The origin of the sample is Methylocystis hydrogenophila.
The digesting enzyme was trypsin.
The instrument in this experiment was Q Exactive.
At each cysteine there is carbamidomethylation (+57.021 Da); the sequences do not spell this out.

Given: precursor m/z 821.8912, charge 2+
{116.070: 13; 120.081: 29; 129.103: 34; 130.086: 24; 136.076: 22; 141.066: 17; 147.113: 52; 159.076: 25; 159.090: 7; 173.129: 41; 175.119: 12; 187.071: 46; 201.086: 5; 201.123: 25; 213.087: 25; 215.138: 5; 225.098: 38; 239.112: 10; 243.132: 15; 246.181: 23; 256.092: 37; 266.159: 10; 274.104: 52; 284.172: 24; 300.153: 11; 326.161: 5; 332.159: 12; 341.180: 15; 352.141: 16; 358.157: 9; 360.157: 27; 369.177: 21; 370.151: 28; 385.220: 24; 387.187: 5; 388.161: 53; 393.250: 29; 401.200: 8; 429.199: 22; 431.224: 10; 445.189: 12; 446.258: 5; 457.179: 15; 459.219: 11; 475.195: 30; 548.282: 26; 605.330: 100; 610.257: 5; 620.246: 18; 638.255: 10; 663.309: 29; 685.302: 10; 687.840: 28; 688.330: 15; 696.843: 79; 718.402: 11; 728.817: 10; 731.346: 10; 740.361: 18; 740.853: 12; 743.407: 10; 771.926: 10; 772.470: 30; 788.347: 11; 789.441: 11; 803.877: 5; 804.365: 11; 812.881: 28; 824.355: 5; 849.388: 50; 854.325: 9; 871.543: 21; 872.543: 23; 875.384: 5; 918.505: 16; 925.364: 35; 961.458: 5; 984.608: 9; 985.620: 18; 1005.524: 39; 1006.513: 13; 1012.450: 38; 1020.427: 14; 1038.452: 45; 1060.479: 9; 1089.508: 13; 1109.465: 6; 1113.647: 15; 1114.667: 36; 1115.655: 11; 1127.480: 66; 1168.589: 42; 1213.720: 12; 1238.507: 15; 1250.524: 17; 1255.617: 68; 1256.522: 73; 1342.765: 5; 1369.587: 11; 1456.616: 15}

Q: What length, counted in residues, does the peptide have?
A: It contains 14 residues.

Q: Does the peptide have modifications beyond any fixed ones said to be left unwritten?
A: No, there is none to report.

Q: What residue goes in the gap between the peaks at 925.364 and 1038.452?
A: A residue mass of 113.084, that of leucine or isoleucine (L/I), matches the observed gap of 113.088.

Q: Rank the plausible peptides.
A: YSHSYSEALPDFVK
Certainty: 99%

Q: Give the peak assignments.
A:
y1	147.11
y2	246.18
y3	393.25
y5	605.33
y6	718.40
y7	789.44
y8	918.51
y9	1005.52
y10	1168.59
y11	1255.62
y12^2+	696.84
y13^2+	740.36
b3	388.16
b4	475.20
b5	638.26
b7	854.33
b8	925.36
b9	1038.45
b11	1250.52
y1-H2O	129.10
y1-NH3	130.09
y12-H2O^2+	687.84
y12-NH3^2+	688.33
y13-H2O^2+	731.35
b3-H2O	370.15
b4-H2O	457.18
b5-H2O	620.25
b9-H2O	1020.43
a5	610.26
prec-H2O^2+	812.88
internal EA	201.09
internal PD	213.09
internal SH	225.10
internal PDF	360.16
internal SEAL	401.20
Imm-F	120.08
Imm-Y	136.08